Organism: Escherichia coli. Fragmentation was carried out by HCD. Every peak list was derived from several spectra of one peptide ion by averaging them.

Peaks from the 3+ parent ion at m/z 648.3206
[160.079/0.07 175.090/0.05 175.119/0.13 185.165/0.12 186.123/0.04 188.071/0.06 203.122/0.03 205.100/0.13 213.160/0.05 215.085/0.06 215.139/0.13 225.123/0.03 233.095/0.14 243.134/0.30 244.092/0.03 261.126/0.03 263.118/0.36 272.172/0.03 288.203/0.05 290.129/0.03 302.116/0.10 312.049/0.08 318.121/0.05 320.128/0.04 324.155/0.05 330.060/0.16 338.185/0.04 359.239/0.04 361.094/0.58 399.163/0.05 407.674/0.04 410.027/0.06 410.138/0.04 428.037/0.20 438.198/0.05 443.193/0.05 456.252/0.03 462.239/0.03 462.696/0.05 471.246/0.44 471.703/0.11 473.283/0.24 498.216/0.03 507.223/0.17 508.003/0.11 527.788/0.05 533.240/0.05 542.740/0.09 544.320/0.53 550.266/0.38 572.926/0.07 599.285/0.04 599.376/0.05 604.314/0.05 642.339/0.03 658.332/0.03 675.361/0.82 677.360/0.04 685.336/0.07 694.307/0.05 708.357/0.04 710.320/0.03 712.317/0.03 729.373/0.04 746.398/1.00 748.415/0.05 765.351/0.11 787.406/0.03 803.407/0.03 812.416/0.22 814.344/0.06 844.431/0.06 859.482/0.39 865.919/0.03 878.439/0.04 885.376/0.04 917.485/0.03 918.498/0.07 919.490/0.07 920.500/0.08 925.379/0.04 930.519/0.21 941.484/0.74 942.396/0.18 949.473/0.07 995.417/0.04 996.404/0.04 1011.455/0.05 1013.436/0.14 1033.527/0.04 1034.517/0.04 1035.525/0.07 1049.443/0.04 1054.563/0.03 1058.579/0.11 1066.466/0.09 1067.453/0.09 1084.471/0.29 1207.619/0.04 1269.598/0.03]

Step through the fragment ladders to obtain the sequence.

Neutral precursor mass: 1941.940 Da, from m/z 648.3206 at charge 3+.

From the C-terminus, the y series, with water plus one proton (19.018) as its origin:
y1 175.119: +156.101 = R
y2 288.203: +113.084 = L/I
y3 359.239: +71.036 = A
y4 473.283: +114.044 = N
y5 544.320: +71.037 = A
y6 675.361: +131.041 = M
y7 746.398: +71.037 = A
y8 859.482: +113.084 = L/I
y9 930.519: +71.037 = A
y(n) 1058.579: +128.060 = possibly Q, or A + G (order not shown)
Difference between MH+ and the last y ion: 884.37 = a gap, not read here

The b-ion series, read from the N-terminus, with a start of 1.007 (one proton):
b2 233.095: +232.088 = possibly M + T (order not shown)
b3 320.128: +87.033 = S
b(n) 814.344: +494.216 = a gap, not read here
b(n) 885.376: +71.032 = A
b(n) 942.396: +57.020 = G
b(n) 1013.436: +71.040 = A
b(n) 1084.471: +71.035 = A

Sequence with mass gaps: <gap 232.088>S<gap 494.216>AGAALAMANALR. Any L could be I.

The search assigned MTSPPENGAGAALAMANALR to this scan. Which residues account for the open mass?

MT accounts for the 232.088 gap (calc. 232.088).
PPENG accounts for the 494.216 gap (calc. 494.213).
Calculated mass 1941.940 Da; observed 1941.940 Da.

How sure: high, 99%
What each peak is: 175.119: y1; 205.100: a2; 215.085: b2-H2O; 233.095: b2; 244.092: EN internal; 288.203: y2; 302.116: b3-H2O; 320.128: b3; 324.155: PPE internal; 338.185: y6(2+); 359.239: y3; 438.198: PPEN internal; 456.252: y4-NH3; 473.283: y4; 544.320: y5; 658.332: y6-NH3; 675.361: y6; 729.373: y7-NH3; 746.398: y7; 803.407: y17-H2O(2+); 812.416: y17(2+); 814.344: b8; 859.482: y8; 885.376: b9; 925.379: b10-NH3; 930.519: y9; 942.396: b10; 995.417: b11-H2O; 996.404: b11-NH3; 1013.436: b11; 1058.579: y11; 1066.466: b12-H2O; 1067.453: b12-NH3; 1084.471: b12